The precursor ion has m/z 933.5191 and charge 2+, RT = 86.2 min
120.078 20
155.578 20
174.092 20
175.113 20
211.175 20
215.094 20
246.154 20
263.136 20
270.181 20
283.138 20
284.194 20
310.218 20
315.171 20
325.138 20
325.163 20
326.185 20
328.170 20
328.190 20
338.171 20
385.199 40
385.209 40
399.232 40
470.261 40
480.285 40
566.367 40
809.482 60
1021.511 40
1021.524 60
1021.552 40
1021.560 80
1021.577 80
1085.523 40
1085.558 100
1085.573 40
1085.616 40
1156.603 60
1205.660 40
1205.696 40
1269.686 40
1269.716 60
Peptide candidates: {"LGLVDVLAPDAAGLM[Oxidation]PAAR": "uncertain"}
Peaks accounted for:
120.078 20 none
155.578 20 none
174.092 20 none
175.113 20 none
211.175 20 none
215.094 20 none
246.154 20 y2
263.136 20 none
270.181 20 none
283.138 20 none
284.194 20 b3
310.218 20 none
315.171 20 none
325.138 20 none
325.163 20 none
326.185 20 none
328.170 20 none
328.190 20 none
338.171 20 none
385.199 40 none
385.209 40 none
399.232 40 none
470.261 40 none
480.285 40 b5-H2O
566.367 40 none
809.482 60 none
1021.511 40 none
1021.524 60 none
1021.552 40 none
1021.560 80 none
1021.577 80 none
1085.523 40 none
1085.558 100 y11
1085.573 40 none
1085.616 40 none
1156.603 60 none
1205.660 40 y13-CH4SO
1205.696 40 none
1269.686 40 y13
1269.716 60 none

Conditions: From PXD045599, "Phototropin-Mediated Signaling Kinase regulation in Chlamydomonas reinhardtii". The sample analysed here came from Chlamydomonas reinhardtii. Proteins were proteolysed with trypsin. Data were collected on TripleTOF 5600.